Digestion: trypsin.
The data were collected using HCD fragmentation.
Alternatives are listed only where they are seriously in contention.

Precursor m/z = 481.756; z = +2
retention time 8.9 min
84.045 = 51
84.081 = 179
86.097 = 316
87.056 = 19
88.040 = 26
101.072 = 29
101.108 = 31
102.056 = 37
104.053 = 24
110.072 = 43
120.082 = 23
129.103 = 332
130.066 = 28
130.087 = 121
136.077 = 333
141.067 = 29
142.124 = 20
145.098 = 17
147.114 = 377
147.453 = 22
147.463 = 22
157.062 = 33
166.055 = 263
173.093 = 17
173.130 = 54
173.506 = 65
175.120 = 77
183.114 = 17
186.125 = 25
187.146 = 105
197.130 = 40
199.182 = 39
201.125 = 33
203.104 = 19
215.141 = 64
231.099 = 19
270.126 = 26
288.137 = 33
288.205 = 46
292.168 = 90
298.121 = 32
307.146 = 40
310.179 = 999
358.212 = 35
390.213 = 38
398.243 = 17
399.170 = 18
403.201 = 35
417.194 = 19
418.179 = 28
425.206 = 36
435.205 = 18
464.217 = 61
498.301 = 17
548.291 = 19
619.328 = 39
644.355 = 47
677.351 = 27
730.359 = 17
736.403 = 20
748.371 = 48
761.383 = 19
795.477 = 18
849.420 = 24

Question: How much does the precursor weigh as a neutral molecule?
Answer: In daltons, 961.497, from (m/z − 1.00728) × 2.

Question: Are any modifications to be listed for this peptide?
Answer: Yes, the peptide is modified: carbamidomethylation on C7.

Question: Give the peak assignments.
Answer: 147.11 y1 +K, 307.15 y2 +C[+57.0215], 435.21 y3 +Q, 548.29 y4 +I, 619.33 y5 +A, 748.37 y6 +E, 849.42 y7 +T, 215.14 b2 +LT, 129.10 y1-H2O, 130.09 y1-NH3, 417.19 y3-H2O, 418.18 y3-NH3, 730.36 y6-H2O, 197.13 b2-H2O, 187.15 a2, 84.05 imm. E-H2O, 84.08 imm. K-NH3, 86.10 imm. L/I, 101.07 imm. Q, 101.11 imm. K, 102.06 imm. E

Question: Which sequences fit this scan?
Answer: LTEAIQC[+57.0215]K - confident

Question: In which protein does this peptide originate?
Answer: Gamma-glutamyl phosphate reductase (PRO2, P54885), residues 308 to 315.

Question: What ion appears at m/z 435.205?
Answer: m/z 435.205 corresponds to y3, i.e. the last 3 residues (QCK), charge 1+.